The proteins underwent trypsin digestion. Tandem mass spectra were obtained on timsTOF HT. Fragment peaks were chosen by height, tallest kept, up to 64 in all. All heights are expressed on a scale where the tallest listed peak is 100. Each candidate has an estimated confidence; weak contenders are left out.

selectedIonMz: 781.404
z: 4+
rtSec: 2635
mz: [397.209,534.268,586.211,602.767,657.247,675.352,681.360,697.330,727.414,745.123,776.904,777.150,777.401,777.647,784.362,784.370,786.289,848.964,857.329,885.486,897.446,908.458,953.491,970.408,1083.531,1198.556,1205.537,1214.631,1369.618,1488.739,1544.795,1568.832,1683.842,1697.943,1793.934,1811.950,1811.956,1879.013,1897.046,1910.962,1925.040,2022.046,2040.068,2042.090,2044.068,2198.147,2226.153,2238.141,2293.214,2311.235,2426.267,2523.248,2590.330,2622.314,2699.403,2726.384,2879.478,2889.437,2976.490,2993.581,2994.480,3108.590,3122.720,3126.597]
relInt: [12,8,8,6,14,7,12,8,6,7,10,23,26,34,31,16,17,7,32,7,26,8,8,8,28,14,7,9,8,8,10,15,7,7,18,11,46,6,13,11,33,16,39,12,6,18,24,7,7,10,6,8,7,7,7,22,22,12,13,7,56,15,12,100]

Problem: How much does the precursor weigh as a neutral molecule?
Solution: The m/z less the proton mass (1.00728), all multiplied by 4, is 3121.587 Da.

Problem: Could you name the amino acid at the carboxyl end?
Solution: Lysine (K).

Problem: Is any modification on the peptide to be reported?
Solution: No reportable modification.

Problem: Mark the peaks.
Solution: 397.209 is y3, 534.268 is y4, 697.330 is y5, 784.362 is y6, 897.446 is y7, 1083.531 is y8, 1198.556 is y9, 2238.141 is y19, 2523.248 is y21, 2622.314 is y22, 2879.478 is y25, 2994.480 is y26, 885.486 is b8, 727.414 is b14 2+, 1568.832 is b15, 848.964 is b16 2+, 1811.950 is b17, 1925.040 is b18, 2040.068 is b19, 2226.153 is b20, 2426.267 is b22, 2726.384 is b24, 2889.437 is b25, 2976.490 is b26, 1488.739 is b26 2+, 1793.934 is b17-H2O, 2022.046 is b19-H2O, 1897.046 is a18, 2198.147 is a20, 776.904 is parent-H2O 4+, 777.150 is parent-NH3 4+, 777.401 is parent-NH3 4+ M+1, 777.647 is parent-NH3 4+ M+2

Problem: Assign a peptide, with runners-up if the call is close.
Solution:
#1 KDGSLVERPTIGLSDKDIDWLSYHYSK [0.99]

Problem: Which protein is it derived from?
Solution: Peptidase M12A domain-containing protein (D1631_10495, A0A3M7THF3), residues 282 to 308; number of other genes with the same peptide: 1.

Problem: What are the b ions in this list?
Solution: b8, b14, b15, b16, b17, b18, b19, b20, b22, b24, b25 and b26.

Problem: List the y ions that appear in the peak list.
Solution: y3, y4, y5, y6, y7, y8, y9, y19, y21, y22, y25 and y26.